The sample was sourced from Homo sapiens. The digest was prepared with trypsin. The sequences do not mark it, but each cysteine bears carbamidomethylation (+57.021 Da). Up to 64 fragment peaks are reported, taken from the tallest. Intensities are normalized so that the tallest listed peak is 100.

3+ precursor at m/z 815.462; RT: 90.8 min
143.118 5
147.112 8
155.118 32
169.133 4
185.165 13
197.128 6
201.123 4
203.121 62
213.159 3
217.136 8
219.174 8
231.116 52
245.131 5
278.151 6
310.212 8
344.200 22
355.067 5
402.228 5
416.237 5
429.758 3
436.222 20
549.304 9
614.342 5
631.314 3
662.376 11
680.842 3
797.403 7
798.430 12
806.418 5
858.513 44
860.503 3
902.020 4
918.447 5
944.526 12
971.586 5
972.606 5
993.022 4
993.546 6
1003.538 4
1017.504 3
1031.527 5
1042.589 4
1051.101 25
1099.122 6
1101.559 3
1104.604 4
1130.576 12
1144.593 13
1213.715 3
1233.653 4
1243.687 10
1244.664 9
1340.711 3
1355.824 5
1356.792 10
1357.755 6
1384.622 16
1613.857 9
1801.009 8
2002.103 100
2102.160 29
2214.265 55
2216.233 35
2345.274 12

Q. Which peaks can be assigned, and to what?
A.
y1: 147.11
int PV-CO: 169.13
int LV-CO: 185.17
int PV: 197.13
int TV: 201.12
a2: 203.12
int LV: 213.16
int ML-CO: 217.14
b2: 231.12
int ML: 245.13
y2: 278.15
int LPV: 310.21
b3: 344.20
y8++: 429.76
y4: 436.22
y5: 549.30
b12++: 680.84
y8: 858.51
y17++: 944.53
y9: 971.59
y19-NH3++: 1042.59
y19++: 1051.10
y20-NH3++: 1099.12
y11: 1213.72
y12: 1355.82
y16: 1801.01
y18: 2002.10
y20: 2214.27
y21: 2345.27

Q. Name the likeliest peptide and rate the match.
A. VMLVNSMNTVK[+14.0157]ELLPVLISAMK - good, 90%